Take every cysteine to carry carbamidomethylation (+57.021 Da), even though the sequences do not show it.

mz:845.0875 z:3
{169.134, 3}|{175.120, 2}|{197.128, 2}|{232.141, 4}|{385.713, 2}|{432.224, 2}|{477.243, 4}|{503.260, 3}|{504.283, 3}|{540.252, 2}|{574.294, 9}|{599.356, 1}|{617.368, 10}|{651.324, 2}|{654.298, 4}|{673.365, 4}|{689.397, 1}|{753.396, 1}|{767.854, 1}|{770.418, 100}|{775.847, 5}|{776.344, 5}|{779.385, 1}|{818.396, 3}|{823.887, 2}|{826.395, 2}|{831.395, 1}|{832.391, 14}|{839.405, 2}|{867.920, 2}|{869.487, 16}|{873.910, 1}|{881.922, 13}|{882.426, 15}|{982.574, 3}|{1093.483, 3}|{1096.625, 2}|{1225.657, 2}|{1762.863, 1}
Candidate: VREEHQGENLDENLVPVAAAEGR with an M+1 precursor
Confidence: highly likely, 90%
Not ruled out: -
Molecular formula: C105H170N34O39
Monoisotopic mass: 2531.2364 Da
Cleavages seen: 14 of 22
Protein match: E3 ubiquitin-protein ligase AMFR (AMFR, Q9UKV5)
Observed mass: 2532.241 Da (M+1 peak)
Fragment ions:
y1: 175.12
y2: 232.14
y4: 432.22
y5: 503.26
y6: 574.29
y7: 673.37
y8: 770.42
y8++: 385.71
y9: 869.49
y10: 982.57
y11: 1096.63
y12: 1225.66
b5: 651.32
b6: 779.39
b9++: 540.25
b11++: 654.30
b13++: 775.85
b14++: 832.39
b15: 1762.86
b15++: 881.92
y8-NH3: 753.40
b7-H2O: 818.40
b14-NH3++: 823.89
int. VP-CO: 169.13
int. VP: 197.13
b13++ iso1: 776.34
b15++ iso1: 882.43

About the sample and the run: Derived from Homo sapiens. Proteolysis was carried out with trypsin. Fragmented by HCD.